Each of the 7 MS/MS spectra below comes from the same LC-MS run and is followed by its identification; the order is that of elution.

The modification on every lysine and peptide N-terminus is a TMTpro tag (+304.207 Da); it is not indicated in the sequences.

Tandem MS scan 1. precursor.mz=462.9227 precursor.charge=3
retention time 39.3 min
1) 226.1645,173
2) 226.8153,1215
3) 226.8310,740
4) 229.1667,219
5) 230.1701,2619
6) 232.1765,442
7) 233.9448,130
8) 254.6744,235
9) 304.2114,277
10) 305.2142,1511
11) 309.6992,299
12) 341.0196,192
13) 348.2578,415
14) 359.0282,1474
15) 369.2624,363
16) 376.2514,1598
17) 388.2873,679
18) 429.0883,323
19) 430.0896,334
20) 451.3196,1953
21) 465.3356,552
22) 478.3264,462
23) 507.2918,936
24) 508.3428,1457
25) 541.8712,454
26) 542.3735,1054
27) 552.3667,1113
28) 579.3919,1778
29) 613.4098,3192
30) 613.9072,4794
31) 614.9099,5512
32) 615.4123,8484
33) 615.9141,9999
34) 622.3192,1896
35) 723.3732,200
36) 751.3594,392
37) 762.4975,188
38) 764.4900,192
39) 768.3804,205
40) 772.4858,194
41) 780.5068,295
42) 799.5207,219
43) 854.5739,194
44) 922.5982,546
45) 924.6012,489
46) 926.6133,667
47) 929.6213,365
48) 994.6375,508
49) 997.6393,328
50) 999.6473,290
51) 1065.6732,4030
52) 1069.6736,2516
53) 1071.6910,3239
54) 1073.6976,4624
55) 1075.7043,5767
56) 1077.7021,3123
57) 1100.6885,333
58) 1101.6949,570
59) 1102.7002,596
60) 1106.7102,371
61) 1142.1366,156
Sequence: AMDEQGK (confidence 0.90)
Error: -0.5 ppm; Explained intensity: 12%
Peaks accounted for: 226.1645 y1²⁺, 254.6744 y2²⁺, 305.2142 tag ion, 348.2578 a1, 376.2514 b1, 451.3196 y1, 507.2918 b2, 508.3428 y2, 622.3192 b3, 751.3594 b4

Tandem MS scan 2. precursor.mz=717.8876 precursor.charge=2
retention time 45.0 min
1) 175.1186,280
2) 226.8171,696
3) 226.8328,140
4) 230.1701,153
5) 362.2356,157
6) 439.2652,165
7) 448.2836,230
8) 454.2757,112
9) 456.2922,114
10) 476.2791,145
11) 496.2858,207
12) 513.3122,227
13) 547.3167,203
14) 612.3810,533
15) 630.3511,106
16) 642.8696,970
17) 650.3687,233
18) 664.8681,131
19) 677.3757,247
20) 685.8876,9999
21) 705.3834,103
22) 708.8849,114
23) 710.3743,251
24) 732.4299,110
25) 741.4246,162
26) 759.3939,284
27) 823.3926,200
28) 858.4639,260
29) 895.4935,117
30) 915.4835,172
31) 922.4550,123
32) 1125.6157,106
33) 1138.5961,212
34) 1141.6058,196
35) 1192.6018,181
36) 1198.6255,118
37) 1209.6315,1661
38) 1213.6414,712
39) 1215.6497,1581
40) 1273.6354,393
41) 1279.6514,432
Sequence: GNAM(+15.99)EVGPLAR (confidence 0.90)
Error: -1.0 ppm; Explained intensity: 62%
Peaks accounted for: 175.1186 y1, 362.2356 b1, 439.2652 y4-NH3, 448.2836 a2, 456.2922 y4, 476.2791 b2, 496.2858 y5-NH3, 513.3122 y5, 547.3167 b3, 612.3810 y6, 630.3511 b4-CH4SO, 685.8876 prec-CH4SO²⁺, 708.8849 prec-H2O²⁺, 741.4246 y7, 759.3939 b5-CH4SO, 823.3926 b5, 858.4639 b6-CH4SO, 895.4935 y9-CH4SO, 915.4835 b7-CH4SO, 922.4550 b6, 1125.6157 b9-CH4SO

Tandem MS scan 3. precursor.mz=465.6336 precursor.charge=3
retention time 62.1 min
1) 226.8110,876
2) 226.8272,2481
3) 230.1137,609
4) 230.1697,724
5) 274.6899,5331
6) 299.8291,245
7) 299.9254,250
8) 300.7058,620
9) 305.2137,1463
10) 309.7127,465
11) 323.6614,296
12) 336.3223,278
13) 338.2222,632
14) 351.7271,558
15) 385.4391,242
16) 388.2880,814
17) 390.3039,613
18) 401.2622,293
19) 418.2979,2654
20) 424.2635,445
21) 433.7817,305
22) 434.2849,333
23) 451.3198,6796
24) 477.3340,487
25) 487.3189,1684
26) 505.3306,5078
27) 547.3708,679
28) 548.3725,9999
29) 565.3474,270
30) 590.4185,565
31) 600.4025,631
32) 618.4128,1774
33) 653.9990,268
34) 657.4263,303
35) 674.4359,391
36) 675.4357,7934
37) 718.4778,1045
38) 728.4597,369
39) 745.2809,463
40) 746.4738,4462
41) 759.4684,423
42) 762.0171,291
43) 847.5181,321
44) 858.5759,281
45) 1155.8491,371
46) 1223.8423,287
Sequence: LSLGATPK (confidence 0.99)
Error: -0.0 ppm; Explained intensity: 81%
Peaks accounted for: 230.1137 int(GAT), 274.6899 y2²⁺, 305.2137 tag ion, 351.7271 y4-H2O²⁺, 390.3039 a1, 418.2979 b1, 451.3198 y1, 477.3340 a2, 487.3189 b2-H2O, 505.3306 b2, 548.3725 y2, 590.4185 a3, 600.4025 b3-H2O, 618.4128 b3, 657.4263 b4-H2O, 675.4357 b4, 718.4778 a5, 728.4597 b5-H2O, 746.4738 b5, 759.4684 y5-H2O, 847.5181 b6

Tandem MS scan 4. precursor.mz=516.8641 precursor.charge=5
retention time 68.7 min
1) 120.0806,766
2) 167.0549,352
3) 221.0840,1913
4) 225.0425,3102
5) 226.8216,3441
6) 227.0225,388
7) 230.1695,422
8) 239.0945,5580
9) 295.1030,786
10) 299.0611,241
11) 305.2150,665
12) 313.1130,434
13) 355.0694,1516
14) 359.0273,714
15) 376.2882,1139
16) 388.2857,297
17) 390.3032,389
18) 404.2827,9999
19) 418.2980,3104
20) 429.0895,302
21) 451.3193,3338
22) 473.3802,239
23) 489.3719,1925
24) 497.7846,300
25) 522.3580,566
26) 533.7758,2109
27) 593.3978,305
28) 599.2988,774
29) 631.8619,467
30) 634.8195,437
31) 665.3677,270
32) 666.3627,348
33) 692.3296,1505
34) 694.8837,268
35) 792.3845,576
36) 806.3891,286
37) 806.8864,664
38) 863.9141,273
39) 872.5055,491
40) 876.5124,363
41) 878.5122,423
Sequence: YRPETDMADLDNFDAAK (confidence 0.99)
Error: +0.7 ppm; Explained intensity: 22%
Peaks accounted for: 120.0806 F immonium, 305.2150 tag ion, 451.3193 y1, 522.3580 y2, 533.7758 b6²⁺, 593.3978 y3, 599.2988 b7²⁺, 634.8195 b8²⁺, 692.3296 b9²⁺, 806.3891 b11²⁺, 806.8864 y12-NH3²⁺

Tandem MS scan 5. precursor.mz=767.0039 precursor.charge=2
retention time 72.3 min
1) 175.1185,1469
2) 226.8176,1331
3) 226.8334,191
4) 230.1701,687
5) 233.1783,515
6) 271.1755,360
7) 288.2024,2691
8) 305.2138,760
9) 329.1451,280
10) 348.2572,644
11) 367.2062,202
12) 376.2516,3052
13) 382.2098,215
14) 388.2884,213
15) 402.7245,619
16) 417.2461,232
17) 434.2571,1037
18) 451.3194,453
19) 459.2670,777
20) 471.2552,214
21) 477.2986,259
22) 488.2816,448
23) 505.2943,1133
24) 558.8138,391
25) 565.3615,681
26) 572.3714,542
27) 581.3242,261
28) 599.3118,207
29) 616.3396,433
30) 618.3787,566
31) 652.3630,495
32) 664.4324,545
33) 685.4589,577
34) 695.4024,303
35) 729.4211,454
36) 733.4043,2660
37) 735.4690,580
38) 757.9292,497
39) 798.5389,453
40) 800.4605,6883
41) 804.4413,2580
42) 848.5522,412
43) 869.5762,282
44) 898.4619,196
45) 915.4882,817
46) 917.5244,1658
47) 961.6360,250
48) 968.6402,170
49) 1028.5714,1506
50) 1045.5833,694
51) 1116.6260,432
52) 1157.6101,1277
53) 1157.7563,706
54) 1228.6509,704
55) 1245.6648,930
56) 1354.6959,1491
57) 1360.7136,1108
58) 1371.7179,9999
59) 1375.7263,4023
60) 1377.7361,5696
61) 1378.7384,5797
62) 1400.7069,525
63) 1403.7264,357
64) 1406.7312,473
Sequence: APVILAVNK (confidence 0.90)
Error: -0.9 ppm; Explained intensity: 13%
Peaks accounted for: 305.2138 tag ion, 348.2572 a1, 376.2516 b1, 451.3194 y1, 565.3615 y2, 572.3714 b3, 664.4324 y3, 685.4589 b4, 735.4690 y4, 798.5389 b5, 848.5522 y5, 869.5762 b6, 961.6360 y6, 968.6402 b7, 1157.7563 y8
Further peaks fit a co-eluting peptide: AELDALQAEIR, 2+, precursor 766.93. Ions: 175.1185 y1, 288.2024 y2, 417.2461 y3, 488.2816 y4, 505.2943 b2, 616.3396 y5, 618.3787 b3, 729.4211 y6, 733.4043 b4, 800.4605 y7, 804.4413 b5, 915.4882 y8, 917.5244 b6, 1028.5714 y9, 1045.5833 b7, 1116.6260 b8, 1157.6101 y10, 1245.6648 b9

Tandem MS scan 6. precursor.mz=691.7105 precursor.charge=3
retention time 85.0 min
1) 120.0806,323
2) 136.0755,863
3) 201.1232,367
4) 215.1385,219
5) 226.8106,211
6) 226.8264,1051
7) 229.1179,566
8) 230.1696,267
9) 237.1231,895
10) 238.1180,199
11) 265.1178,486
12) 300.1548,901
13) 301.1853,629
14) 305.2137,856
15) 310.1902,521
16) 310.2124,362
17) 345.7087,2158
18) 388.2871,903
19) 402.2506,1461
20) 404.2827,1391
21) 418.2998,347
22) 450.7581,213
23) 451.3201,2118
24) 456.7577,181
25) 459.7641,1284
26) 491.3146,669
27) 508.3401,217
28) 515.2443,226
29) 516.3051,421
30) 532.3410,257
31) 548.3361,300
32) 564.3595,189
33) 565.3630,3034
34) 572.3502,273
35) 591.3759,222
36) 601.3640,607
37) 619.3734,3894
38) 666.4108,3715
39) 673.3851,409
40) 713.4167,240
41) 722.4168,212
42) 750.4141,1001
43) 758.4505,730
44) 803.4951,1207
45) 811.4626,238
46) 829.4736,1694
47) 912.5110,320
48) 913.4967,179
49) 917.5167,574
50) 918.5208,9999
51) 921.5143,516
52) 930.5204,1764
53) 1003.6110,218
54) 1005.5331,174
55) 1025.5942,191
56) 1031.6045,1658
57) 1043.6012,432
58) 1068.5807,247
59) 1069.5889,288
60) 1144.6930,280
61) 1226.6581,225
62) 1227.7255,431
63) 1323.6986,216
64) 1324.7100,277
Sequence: LNSMPSAFYSVNLVAR (confidence 0.99)
Error: +2.3 ppm; Explained intensity: 20%
Peaks accounted for: 120.0806 F immonium, 136.0755 Y immonium, 305.2137 tag ion, 418.2998 b1, 532.3410 b2, 572.3502 y5, 591.3759 a3, 601.3640 b3-H2O, 619.3734 b3, 722.4168 a4, 750.4141 b4, 758.4505 y7, 921.5143 y8, 1005.5331 b7, 1068.5807 y9, 1069.5889 y9 13C, 1226.6581 y11, 1323.6986 y12, 1324.7100 y12 13C
Further peaks fit a co-eluting peptide: VSQALDILTYTNK, 3+, precursor 692.07. Ions: 451.3201 y1, 491.3146 b2, 565.3630 y2, 666.4108 y3, 803.4951 b5, 829.4736 y4, 918.5208 b6, 930.5204 y5, 1031.6045 b7, 1043.6012 y6, 1144.6930 b8

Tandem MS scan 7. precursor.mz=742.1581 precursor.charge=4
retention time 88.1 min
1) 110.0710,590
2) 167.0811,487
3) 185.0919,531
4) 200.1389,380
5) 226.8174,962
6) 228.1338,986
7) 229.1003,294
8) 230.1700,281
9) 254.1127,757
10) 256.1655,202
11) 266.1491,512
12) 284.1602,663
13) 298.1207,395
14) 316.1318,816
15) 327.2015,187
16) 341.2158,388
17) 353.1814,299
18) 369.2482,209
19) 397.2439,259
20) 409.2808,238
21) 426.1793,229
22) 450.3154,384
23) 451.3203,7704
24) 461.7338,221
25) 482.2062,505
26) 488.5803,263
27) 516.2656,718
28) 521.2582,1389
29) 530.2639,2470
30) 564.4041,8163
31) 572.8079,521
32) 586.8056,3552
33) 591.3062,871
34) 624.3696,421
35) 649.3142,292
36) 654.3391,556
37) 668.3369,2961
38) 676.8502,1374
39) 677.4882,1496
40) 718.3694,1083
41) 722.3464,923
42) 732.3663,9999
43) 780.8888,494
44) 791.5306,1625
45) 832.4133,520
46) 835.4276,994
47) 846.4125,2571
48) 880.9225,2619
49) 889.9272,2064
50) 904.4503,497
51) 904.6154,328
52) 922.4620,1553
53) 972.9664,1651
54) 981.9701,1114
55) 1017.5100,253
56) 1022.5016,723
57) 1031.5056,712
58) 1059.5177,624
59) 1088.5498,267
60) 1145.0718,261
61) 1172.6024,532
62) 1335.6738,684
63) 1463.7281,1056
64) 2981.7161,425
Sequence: GNDMISHLYQPMSPSVLNLIK (confidence 0.99)
Error: -1.0 ppm; Explained intensity: 86%
Peaks accounted for: 110.0710 H immonium, 167.0811 int(SP-H2O), 185.0919 int(SP), 200.1389 int(LN-CO), 228.1338 int(LN), 229.1003 int(PM), 266.1491 int(PSV-H2O), 284.1602 int(PSV), 298.1207 int(PMS-H2O), 316.1318 int(PMS), 327.2015 int(VLN), 341.2158 int(LNL), 397.2439 int(PSVL), 451.3203 y1, 521.2582 b7-H2O²⁺, 530.2639 b7²⁺, 564.4041 y2, 586.8056 b8²⁺, 591.3062 b3, 624.3696 int(PSVLNL), 668.3369 b9²⁺, 677.4882 y3, 722.3464 b4, 732.3663 b10²⁺, 780.8888 b11²⁺, 791.5306 y4, 835.4276 b5, 846.4125 b12²⁺, 880.9225 b13-H2O²⁺, 889.9272 b13²⁺, 904.4503 b6-H2O, 904.6154 y5, 922.4620 b6, 972.9664 b15-H2O²⁺, 981.9701 b15²⁺, 1022.5016 b16-H2O²⁺, 1031.5056 b16²⁺, 1059.5177 b7, 1145.0718 b18²⁺, 1172.6024 b8, 1335.6738 b9, 1463.7281 b10

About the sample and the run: Proteolysis: trypsin. The peptides were measured on Orbitrap Fusion Lumos.